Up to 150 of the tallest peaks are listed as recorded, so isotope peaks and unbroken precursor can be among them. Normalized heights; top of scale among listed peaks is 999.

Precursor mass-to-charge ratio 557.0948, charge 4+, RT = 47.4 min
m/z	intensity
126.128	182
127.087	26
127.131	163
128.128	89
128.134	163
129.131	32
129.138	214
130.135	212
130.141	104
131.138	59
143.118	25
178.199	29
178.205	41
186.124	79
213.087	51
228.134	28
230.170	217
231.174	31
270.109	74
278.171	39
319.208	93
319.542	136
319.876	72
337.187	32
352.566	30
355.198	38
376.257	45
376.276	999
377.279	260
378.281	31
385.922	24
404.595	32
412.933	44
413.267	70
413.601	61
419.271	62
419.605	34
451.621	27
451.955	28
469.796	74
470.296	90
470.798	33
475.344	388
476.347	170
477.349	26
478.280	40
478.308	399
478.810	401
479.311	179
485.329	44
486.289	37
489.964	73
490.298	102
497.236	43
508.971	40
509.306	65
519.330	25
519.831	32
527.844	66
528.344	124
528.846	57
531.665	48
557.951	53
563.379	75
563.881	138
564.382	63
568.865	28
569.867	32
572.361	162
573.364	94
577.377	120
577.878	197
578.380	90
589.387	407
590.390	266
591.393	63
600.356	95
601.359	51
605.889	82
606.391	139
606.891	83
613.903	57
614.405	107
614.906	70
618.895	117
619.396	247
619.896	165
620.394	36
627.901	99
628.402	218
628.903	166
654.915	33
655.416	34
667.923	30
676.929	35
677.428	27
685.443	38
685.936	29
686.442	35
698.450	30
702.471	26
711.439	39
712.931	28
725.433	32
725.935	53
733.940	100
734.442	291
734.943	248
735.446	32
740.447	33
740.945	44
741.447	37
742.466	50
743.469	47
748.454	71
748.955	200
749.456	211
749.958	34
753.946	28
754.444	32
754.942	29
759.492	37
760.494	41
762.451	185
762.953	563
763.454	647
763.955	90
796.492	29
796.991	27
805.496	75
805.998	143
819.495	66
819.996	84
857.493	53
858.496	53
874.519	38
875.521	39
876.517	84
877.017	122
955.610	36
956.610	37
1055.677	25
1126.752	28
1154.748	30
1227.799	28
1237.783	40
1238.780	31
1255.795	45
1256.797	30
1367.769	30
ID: [TMT6plex]-RK[TMT6plex]PDVVTPN[Deamidated]GLNVK[TMT6plex] (secure)
PTMs: a TMT 6/10/11-plex tag on the N-terminus, a TMT 6/10/11-plex tag on K2, deamidation on N9 and a TMT 6/10/11-plex tag on K14 | Calculated monoisotopic mass: 2224.3512 Da | Share of listed intensity explained: 47% | Source protein: Glycogen [starch] synthase, liver (Gys2, Q8VCB3) | Protein's organism: Mus musculus | Order not fixed by the main ion series: R1-D4
Peak identities:
  126.128 reporter ion
  127.131 reporter ion
  128.128 reporter ion
  128.134 reporter ion
  129.131 reporter ion
  129.138 reporter ion
  130.135 reporter ion
  130.141 reporter ion
  131.138 reporter ion
  230.170 tag ion
  231.174 tag ion iso1
  270.109 int PN[Deamidated]G
  319.208 b4(3+)
  376.276 y1
  377.279 y1 iso1
  378.281 y1 iso2
  469.796 b4-NH3(2+)
  475.344 y2
  476.347 y2 iso1
  477.349 y2 iso2
  478.308 b4(2+)
  478.810 b4(2+) iso1
  479.311 b4(2+) iso2
  486.289 y7(2+)
  497.236 int PN[Deamidated]GLN
  519.330 b5-NH3(2+)
  519.831 b5-NH3(2+) iso1
  527.844 b5(2+)
  568.865 b6-NH3(2+)
  572.361 y3-NH3
  573.364 y3-NH3 iso1
  577.377 b6(2+)
  589.387 y3
  590.390 y3 iso1
  591.393 y3 iso2
  618.895 b7-H2O(2+)
  627.901 b7(2+)
  685.443 y4-NH3
  702.471 y4
  725.433 b9-NH3(2+)
  725.935 b9-NH3(2+) iso1
  733.940 b9(2+)
  742.466 y5-NH3
  743.469 y5-NH3 iso1
  759.492 y5
  762.451 b10(2+)
  857.493 y6-NH3
  858.496 y6-NH3 iso1
  874.519 y6
  875.521 y6 iso1
  955.610 b4
  956.610 b4 iso1
  1367.769 y11-H2O

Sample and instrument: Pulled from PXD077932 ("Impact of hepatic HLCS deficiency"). organism=Mus musculus. The sample: run type: fraction series; material: liver; genotype: Hlcs floxed; time: 24 h fasted; tmt mix: eGFP-injected control and iCre-injected Hlcs liver knockout; fraction: 10. For digestion, trypsin was used. MS2 spectra: HCD, acquired on Orbitrap Fusion Lumos.